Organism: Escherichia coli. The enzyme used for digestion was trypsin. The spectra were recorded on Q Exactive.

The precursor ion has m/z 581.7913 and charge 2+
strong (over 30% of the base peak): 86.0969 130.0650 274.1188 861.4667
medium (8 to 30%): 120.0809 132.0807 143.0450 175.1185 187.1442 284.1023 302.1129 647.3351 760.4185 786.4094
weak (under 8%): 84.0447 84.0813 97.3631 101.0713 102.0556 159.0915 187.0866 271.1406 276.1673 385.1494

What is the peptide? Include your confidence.
DWTIEQ[+0.9840]ITR
Confidence: 95%

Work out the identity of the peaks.
86.0969 imm(L/I)
274.1188 a2
861.4667 y7
647.3351 y5
302.1129 b2
175.1185 y1
760.4185 y6
284.1023 b2-18
385.1494 b3-18
159.0915 imm(W)
102.0556 imm(E)
84.0447 imm(E-18)
276.1673 y2

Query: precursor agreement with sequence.
Taking 581.7906 as the calculated m/z, the error equals +1.2 ppm.